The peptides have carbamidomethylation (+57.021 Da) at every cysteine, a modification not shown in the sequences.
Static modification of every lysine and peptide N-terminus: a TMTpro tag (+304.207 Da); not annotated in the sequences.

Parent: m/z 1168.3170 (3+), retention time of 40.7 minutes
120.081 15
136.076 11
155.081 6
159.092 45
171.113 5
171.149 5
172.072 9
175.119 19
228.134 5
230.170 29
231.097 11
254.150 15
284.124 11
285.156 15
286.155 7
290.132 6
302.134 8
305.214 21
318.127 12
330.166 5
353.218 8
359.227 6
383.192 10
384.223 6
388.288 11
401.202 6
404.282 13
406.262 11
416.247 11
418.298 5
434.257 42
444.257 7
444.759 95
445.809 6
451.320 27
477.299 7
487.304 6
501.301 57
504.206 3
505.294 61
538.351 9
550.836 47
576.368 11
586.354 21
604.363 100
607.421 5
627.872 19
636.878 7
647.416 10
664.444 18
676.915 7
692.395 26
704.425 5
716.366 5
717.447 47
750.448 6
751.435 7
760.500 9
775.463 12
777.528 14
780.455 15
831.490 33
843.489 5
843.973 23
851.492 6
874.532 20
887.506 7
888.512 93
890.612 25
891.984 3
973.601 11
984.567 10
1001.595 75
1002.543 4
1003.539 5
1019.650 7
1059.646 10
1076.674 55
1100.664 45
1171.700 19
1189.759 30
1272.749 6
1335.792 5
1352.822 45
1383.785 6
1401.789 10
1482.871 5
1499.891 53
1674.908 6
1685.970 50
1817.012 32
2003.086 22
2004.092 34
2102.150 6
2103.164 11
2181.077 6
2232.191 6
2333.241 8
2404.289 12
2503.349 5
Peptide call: EAVLNGLVATEVWMWFYIGEIIGKR
Probability: 0.99
Modified residues: only the fixed ones
Molecular formula: C153[13C]14H258N34[15N]4O41S
Monoisotopic mass: 3501.9343 Da
Mass error: -1.5 ppm
Explained intensity: 69%
Source protein: ATP synthase F(0) complex subunit g, mitochondrial (Atp5mg, Q9CPQ8)
Taxon: Mus musculus
Neutral mass: 3501.929 Da
Fragment annotation: 175.12 (y1), 607.42 (y2), 664.44 (y3), 777.53 (y4), 890.61 (y5), 445.81 (y5++), 1019.65 (y6), 1076.67 (y7), 1189.76 (y8), 1352.82 (y9), 676.92 (y9++), 1499.89 (y10), 750.45 (y10++), 1685.97 (y11), 843.49 (y11++), 1817.01 (y12), 2003.09 (y13), 2102.15 (y14), 434.26 (b1), 505.29 (b2), 604.36 (b3), 717.45 (b4), 831.49 (b5), 888.51 (b6), 1001.60 (b7), 1100.66 (b8), 1171.70 (b9), 1272.75 (b10), 1401.79 (b11), 647.42 (y3-NH3), 760.50 (y4-NH3), 1059.65 (y7-NH3), 1335.79 (y9-NH3), 586.35 (b3-H2O), 984.57 (b7-NH3), 1383.79 (b11-H2O), 406.26 (a1), 477.30 (a2), 576.37 (a3), 973.60 (a7), 171.11 (int AV), 172.07 (int NG), 228.13 (int LN), 231.10 (int TE), 284.12 (int ATE-H2O), 285.16 (int LNG), 286.16 (int VW), 290.13 (int WM-CO), 302.13 (int ATE), 318.13 (int WM), 330.17 (int TEV), 384.22 (int VLNG), 401.20 (int VATE), 504.21 (int WMW), 120.08 (immonium F), 136.08 (immonium Y), 159.09 (immonium W), 305.21 (cleaved tag), 2004.09 (y13 iso1), 2103.16 (y14 iso1)

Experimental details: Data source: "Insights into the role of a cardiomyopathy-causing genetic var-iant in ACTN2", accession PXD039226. The sample was taken from Mus musculus. The sample was digested using trypsin. Which instrument? Q Exactive HF.